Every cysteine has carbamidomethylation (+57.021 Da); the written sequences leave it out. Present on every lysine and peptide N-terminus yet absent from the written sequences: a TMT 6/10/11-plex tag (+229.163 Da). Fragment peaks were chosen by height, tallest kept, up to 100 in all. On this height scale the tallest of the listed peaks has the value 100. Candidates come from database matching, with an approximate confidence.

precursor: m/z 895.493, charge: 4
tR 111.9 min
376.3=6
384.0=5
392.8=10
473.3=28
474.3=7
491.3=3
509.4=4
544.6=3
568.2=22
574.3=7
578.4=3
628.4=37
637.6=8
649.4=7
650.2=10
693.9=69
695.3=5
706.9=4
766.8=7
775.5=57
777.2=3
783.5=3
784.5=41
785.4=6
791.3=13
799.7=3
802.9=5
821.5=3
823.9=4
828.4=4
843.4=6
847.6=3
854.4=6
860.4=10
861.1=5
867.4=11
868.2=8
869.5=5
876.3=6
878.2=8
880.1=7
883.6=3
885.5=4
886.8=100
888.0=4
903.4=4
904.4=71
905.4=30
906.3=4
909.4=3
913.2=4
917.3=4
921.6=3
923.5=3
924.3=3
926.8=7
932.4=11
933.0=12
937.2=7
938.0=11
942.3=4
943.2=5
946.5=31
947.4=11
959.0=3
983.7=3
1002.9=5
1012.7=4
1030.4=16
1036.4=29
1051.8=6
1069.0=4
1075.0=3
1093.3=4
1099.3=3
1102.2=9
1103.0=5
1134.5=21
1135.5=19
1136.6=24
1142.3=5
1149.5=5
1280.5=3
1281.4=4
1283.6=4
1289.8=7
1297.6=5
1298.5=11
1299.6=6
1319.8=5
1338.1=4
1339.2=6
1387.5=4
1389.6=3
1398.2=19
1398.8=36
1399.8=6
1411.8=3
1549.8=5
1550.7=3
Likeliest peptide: GLDFEIPPPSPPLNLHELSGPAEGTPLTPK
Probability correct: 90%
Elemental formula: C159[13C]8H262N36[15N]2O48
Calculated mass: 3577.9438 Da
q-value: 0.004
Protein's organism: Mus musculus
Measured neutral mass: 3577.943 Da
Order not shown by the fragments: G1-E5, P8-G24, P26-L27
Ions assigned: 376.3: y1 | 392.8: y5(2+) | 473.3: y2 | 474.3: y2 iso1 | 574.3: y3 | 784.5: y5 | 785.4: y5 iso1 | 791.3: b5 | 860.4: y23(3+) | 867.4: y6-H2O | 885.5: y6 | 904.4: b6 | 905.4: b6 iso1 | 1289.8: y23(2+) | 1398.2: b25(2+)

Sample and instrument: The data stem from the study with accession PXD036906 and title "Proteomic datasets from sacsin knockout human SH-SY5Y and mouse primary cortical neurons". Organism of origin: Mus musculus. Proteins were subjected to digestion with trypsin. MS2 fragmentation method: CID. Fragment m/z values are accurate only to about 0.5.